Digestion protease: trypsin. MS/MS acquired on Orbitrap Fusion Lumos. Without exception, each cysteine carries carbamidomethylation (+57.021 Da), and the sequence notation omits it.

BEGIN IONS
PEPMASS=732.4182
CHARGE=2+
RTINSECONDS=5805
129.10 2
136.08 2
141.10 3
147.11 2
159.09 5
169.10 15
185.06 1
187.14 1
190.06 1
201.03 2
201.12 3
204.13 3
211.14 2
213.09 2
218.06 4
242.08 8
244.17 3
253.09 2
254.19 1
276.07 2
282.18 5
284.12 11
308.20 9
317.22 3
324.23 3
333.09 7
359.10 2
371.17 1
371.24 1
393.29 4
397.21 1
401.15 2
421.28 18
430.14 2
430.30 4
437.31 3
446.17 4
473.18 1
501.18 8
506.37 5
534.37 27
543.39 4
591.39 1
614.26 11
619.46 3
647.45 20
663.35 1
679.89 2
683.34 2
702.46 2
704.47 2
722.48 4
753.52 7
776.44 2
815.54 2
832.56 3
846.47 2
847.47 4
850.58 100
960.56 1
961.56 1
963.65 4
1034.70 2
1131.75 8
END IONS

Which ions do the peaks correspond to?
147.11 (y1 +K), 204.13 (y2 +G), 317.22 (y3 +I), 430.30 (y4 +L), 543.39 (y5 +I), 753.52 (y7 +PI), 850.58 (y8 +P), 963.65 (y9 +I), 1034.70 (y10 +A), 1131.75 (y11 +P), 218.06 (b2 +GC), 333.09 (b3 +D), 430.14 (b4 +P), 501.18 (b5 +A), 614.26 (b6 +I), 129.10 (y1-H2O), 190.06 (a2), 473.18 (a5), 141.10 (int. PA-CO), 169.10 (int. PA), 211.14 (int. IP), 213.09 (int. DP), 276.07 (int. CD), 282.18 (int. PAI), 284.12 (int. DPA), 308.20 (int. IPP), 324.23 (int. PII), 397.21 (int. DPAI), 421.28 (int. IPPI), 437.31 (int. PIIL), 534.37 (int. PPIIL), 647.45 (int. PPIILI)

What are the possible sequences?
GCDPAIPPIILIGK - very strong

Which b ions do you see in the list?
b2, b3, b4, b5 and b6.